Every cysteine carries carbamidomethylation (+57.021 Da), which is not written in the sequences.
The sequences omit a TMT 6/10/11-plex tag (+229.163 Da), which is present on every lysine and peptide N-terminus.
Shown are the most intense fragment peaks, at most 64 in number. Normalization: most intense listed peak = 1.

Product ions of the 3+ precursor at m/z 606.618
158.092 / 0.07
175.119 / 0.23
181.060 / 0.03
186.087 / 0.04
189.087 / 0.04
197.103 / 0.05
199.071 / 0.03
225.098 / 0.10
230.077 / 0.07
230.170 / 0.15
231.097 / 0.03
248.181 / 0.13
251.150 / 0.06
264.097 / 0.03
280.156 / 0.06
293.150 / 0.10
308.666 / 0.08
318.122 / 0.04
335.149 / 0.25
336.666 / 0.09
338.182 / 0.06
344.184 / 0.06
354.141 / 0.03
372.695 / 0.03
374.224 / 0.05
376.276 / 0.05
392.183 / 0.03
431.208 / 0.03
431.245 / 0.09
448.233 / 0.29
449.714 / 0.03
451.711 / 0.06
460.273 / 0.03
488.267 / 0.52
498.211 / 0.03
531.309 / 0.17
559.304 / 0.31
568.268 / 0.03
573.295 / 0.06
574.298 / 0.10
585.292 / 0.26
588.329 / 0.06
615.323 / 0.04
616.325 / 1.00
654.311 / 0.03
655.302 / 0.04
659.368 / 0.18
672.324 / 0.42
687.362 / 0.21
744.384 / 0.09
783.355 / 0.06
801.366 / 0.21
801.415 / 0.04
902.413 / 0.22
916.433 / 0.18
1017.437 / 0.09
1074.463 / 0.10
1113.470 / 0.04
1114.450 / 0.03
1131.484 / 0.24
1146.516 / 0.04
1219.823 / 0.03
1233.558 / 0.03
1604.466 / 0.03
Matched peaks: 175.119 y1; 335.149 y2; 448.233 y3; 585.292 y4; 293.150 y4^2; 672.324 y5; 336.666 y5^2; 801.366 y6; 902.413 y7; 451.711 y7^2; 1017.437 y8; 1074.463 y9; 1131.484 y10; 374.224 b2; 431.245 b3; 488.267 b4; 559.304 b5; 616.325 b6; 687.362 b7; 744.384 b8; 916.433 b10; 1146.516 b12; 1233.558 b13; 158.092 y1-17; 318.122 y2-17; 431.208 y3-17; 568.268 y4-17; 654.311 y5-18; 655.302 y5-17; 783.355 y6-18; 392.183 y6-18^2; 1113.470 y10-18; 1114.450 y10-17; 460.273 a4; 531.309 a5; 588.329 a6; 659.368 a7; 186.087 internal GGA; 197.103 internal SH-28; 225.098 internal SH; 230.077 internal GGD; 231.097 internal TE; 251.150 internal HL; 338.182 internal SHL; 354.141 internal ESH; 498.211 internal SHLC; 230.170 whole tag
Shortlist: {"GSGGAGAGGDTESHLCR": 0.99}
Chemical formula: C68[13C]4H117N24[15N]O28S
Calculated mass: 1816.8325 Da
Backbone bonds with an ion: 15 of 16
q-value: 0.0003
Neutral mass: 1816.832 Da
Residues whose order the peaks leave open: G1-S2

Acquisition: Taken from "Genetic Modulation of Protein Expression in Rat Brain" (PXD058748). The sample derives from Rattus norvegicus. Cleaved with trypsin. The fragmentation method was HCD, and the measurements were made on Orbitrap Fusion.